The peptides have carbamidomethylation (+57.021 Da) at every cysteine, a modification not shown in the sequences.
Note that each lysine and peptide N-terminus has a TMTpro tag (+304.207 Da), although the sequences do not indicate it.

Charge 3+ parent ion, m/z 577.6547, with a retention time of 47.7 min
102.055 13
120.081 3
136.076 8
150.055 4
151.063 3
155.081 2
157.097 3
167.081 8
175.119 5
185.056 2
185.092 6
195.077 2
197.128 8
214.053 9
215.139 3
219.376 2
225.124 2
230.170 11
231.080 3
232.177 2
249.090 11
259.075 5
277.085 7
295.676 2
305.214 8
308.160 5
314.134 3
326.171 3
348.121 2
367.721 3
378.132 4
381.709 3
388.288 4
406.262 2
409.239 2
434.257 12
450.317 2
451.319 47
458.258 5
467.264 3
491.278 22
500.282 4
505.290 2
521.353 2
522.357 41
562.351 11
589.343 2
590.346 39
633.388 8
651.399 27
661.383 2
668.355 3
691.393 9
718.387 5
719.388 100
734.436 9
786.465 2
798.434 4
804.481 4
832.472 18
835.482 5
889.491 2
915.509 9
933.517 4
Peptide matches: {"EGVEITM[+15.9949]EAK": "99%"}
Modifications: oxidation on M7 | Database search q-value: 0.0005 | Neutral mass: 1729.942 Da
What each peak is:
719.388	b4
451.319	y1
522.357	y2
590.346	b3
651.399	y3
491.278	b2
832.472	b5
102.055	imm E
434.257	b1
249.090	TM[+15.9949] internal
562.351	a3
915.509	b6-H2O
691.393	a4
734.436	y4-CH4SO
305.214	tag ion
633.388	y3-H2O
197.128	IT-H2O internal
277.085	M[+15.9949]E internal
835.482	y5-CH4SO
259.075	M[+15.9949]E-H2O internal
804.481	a5
933.517	b6
378.132	TM[+15.9949]E internal
798.434	y4
215.139	IT internal
157.097	GV internal
231.080	TM[+15.9949]-H2O internal
406.262	a1
348.121	M[+15.9949]EA internal

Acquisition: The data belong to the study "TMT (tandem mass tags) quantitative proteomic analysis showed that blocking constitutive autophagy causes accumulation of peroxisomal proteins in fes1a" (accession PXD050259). Sampled organism(s): Arabidopsis thaliana. Conditions of this sample: material: seedlings; medium: MS solid medium. The protease used was trypsin. Peptides were fragmented with HCD and the spectra were recorded on Q Exactive HF.